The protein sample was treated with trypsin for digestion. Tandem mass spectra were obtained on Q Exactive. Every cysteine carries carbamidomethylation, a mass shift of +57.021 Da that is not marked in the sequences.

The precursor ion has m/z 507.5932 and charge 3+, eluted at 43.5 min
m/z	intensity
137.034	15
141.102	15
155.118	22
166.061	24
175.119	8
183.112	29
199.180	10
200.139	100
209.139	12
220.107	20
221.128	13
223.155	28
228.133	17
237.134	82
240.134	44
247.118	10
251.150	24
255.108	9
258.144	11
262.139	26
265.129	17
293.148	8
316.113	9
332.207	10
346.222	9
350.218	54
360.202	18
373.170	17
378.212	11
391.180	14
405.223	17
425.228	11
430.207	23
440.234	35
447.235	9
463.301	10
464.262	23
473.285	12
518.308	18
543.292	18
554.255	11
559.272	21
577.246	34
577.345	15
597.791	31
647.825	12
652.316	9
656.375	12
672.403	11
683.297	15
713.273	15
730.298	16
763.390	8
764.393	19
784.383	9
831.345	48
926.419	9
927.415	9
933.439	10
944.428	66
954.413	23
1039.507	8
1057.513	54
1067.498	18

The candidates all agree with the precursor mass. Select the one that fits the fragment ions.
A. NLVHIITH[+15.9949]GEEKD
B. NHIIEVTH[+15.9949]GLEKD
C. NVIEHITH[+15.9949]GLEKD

NLVHIITH[+15.9949]GEEKD, labeled A.

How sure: probable
Fragment ions: 200.139 = a2; 228.133 = b2; 262.139 = y2; 316.113 = int. GEE; 350.218 = int. LVH; 373.170 = y3-H2O; 391.180 = y3; 447.235 = b4-NH3; 463.301 = int. LVHI; 464.262 = b4; 577.246 = y5; 577.345 = b5; 597.791 = y10 2+; 713.273 = y6-NH3; 730.298 = y6; 831.345 = y7; 926.419 = y8-H2O; 927.415 = y8-H2O isotope; 944.428 = y8; 1039.507 = y9-H2O; 1057.513 = y9